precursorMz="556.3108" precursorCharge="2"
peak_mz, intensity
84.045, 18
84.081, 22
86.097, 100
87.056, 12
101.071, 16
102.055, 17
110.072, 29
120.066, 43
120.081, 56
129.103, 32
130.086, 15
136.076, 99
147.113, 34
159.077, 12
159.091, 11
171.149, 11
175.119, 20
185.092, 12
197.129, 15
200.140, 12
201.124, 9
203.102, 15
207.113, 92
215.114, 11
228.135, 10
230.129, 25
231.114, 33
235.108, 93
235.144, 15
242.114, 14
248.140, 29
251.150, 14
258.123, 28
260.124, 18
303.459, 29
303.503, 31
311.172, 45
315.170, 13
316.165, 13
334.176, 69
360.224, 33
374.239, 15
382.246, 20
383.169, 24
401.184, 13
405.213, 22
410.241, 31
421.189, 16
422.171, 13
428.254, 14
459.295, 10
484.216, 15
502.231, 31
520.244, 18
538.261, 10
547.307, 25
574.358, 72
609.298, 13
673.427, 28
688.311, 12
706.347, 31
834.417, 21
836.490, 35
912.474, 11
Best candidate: QFYVSLNLK
How sure: 99%
Could also be: none
Calculated monoisotopic mass: 1110.6073 Da | Explained intensity: 43% | Backbone bonds with an ion: 5 of 8 | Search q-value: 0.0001 | Protein match: GH19585p (BcDNA:GH19585, Q7JWR4) | Position in protein: 99-107 | Organism: Drosophila melanogaster | Neutral mass: 1110.607 Da | Residues the ladder does not order: Q1-F2, S5-L6, N7-L8
Fragment matches:
  86.097 Imm-L/I
  136.076 Imm-Y
  574.358 y5
  120.081 Imm-F
  836.490 y7
  147.113 y1
  129.103 y1-H2O
  410.241 y7-NH3(2+)
  248.140 a2
  673.427 y6
  258.123 b2-H2O
  547.307 prec-H2O(2+)
  84.081 Imm-K-NH3
  834.417 b7-H2O
  84.045 Imm-Q-NH3
  421.189 b3-H2O
  101.071 a1
  374.239 y3
  130.086 y1-NH3
  428.254 int. SLNL
  422.171 b3-NH3
  87.056 Imm-N
  538.261 b4

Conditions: This one is from Drosophila melanogaster. The sample: material: cultured cells; medium: Schneider's Drosophila medium; time: 48 h. The protein sample was treated with trypsin for digestion. Spectra were acquired by HCD fragmentation; the instrument was Q Exactive HF.